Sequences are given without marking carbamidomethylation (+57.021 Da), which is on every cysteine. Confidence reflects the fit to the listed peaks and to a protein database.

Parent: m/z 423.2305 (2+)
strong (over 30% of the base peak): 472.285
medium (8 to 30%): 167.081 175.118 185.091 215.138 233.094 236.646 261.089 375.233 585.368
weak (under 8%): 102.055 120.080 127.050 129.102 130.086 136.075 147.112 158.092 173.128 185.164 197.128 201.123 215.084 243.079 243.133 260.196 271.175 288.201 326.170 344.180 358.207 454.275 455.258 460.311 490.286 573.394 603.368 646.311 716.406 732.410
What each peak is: 175.118 -> y1 +R, 288.201 -> y2 +L, 375.233 -> y3 +S, 472.285 -> y4 +P, 236.646 -> y4++, 585.368 -> y5 +I, 716.406 -> y6 +M, 261.089 -> b2 +EM, 158.092 -> y1-NH3, 271.175 -> y2-NH3, 358.207 -> y3-NH3, 454.275 -> y4-H2O, 455.258 -> y4-NH3, 243.079 -> b2-H2O, 102.055 -> a1, 233.094 -> a2, 167.081 -> int. PS-H2O, 173.128 -> int. SL-CO, 185.091 -> int. PS, 201.123 -> int. SL
Possible peptides: {"EMIPSLR": "99%"}
Chemical formula: C36H64N10O11S; Precursor mass error: -1.4 ppm; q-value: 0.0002; Precursor neutral mass: 844.446 Da; Order taken from the database: none

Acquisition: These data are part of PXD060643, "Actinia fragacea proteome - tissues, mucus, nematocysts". Sampled organism(s): Actinia fragacea. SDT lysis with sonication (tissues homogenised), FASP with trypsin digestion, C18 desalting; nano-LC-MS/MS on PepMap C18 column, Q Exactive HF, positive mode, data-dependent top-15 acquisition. Sample conditions: extract: SDT buffer protein extract, trypsin digest. Peptides were produced with trypsin as the protease. Instrument: Q Exactive HF; fragmentation: HCD.